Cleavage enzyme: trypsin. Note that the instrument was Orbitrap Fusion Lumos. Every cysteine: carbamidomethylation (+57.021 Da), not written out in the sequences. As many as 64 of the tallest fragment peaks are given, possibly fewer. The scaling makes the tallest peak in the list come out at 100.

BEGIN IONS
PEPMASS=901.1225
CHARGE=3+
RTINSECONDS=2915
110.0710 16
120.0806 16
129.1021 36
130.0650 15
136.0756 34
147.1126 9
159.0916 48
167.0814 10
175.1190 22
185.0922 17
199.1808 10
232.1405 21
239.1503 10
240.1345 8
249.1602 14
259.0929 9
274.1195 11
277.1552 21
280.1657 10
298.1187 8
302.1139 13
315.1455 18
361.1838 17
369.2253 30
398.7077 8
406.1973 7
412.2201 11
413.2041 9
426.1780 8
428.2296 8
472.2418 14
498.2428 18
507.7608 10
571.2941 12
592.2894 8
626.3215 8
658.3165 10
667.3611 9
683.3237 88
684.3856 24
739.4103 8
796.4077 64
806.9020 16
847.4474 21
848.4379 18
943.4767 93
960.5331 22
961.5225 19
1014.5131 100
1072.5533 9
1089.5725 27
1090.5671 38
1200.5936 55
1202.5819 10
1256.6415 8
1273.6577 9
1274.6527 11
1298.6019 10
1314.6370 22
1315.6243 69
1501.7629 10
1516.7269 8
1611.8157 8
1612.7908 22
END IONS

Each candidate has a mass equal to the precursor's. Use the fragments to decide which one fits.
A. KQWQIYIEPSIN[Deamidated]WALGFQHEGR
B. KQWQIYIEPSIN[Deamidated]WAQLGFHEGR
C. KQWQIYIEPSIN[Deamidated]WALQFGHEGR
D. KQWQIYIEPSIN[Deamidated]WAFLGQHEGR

The answer is D. Count the b and y ions that match: 20 for A, 20 for B, 20 for C and 23 for D.

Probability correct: 0.99
Interpreted peaks: 110.0710: imm H, 120.0806: b2-18^2, 136.0756: imm Y, 159.0916: imm W, 167.0814: internal-PS-18, 175.1190: y1, 185.0922: internal-PS, 232.1405: y2, 239.1503: b2-18, 240.1345: b2-17, 249.1602: internal-IY-28, 274.1195: internal-N[Deamidated]W-28, 277.1552: internal-IY, 302.1139: internal-N[Deamidated]W, 315.1455: internal-QW, 361.1838: y3, 398.7077: y7^2, 406.1973: internal-YIE, 413.2041: internal-PSIN[Deamidated], 428.2296: internal-WQI, 472.2418: y8^2, 498.2428: y4, 507.7608: y9^2, 571.2941: b4, 592.2894: y10-17^2, 658.3165: y11^2, 667.3611: b5-17, 683.3237: y6, 684.3856: b5, 796.4077: y7, 806.9020: y14^2, 847.4474: b6, 943.4767: y8, 960.5331: b7, 1014.5131: y9, 1072.5533: b8-17, 1089.5725: b8, 1200.5936: y10, 1256.6415: b10-17, 1273.6577: b10, 1274.6527: b10 isotope, 1298.6019: y11-17, 1315.6243: y11, 1501.7629: b12, 1612.7908: y14